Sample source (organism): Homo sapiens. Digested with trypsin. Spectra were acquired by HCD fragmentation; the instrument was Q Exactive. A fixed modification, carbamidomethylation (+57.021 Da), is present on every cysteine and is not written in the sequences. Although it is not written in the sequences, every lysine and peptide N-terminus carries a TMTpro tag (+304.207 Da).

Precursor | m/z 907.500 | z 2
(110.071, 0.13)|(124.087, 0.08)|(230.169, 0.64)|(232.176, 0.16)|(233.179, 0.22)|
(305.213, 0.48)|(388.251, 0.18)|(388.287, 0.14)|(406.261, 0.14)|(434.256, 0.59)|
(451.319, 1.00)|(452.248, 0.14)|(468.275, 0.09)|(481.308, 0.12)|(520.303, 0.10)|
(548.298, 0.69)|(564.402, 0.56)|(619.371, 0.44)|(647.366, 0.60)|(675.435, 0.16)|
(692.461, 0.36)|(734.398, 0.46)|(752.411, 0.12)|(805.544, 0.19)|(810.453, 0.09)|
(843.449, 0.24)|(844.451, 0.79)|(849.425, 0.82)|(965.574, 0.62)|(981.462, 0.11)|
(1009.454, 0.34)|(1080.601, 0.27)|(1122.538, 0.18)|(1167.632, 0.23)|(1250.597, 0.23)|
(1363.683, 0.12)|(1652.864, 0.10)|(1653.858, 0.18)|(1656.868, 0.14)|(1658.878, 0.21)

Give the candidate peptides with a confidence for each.
ENVSN(deam)CIQLK
Match probability: 99%

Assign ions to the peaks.
  305.213 whole tag
  406.261 a1
  434.256 b1
  451.319 y1
  520.303 a2
  548.298 b2
  564.402 y2
  619.371 a3
  647.366 b3
  675.435 y3-17
  692.461 y3
  734.398 b4
  805.544 y4
  849.425 b5
  965.574 y5
  981.462 a6
  1009.454 b6
  1080.601 y6
  1122.538 b7
  1167.632 y7
  1250.597 b8
  1363.683 b9

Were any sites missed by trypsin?
No missed cleavages.

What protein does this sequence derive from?
Malignant T-cell-amplified sequence 1 (MCTS1, Q9ULC4), residues 9 to 18.

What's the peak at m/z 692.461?
The ion observed at m/z 692.461 is y3. It represents the last 3 residues (QLK), charge 1+.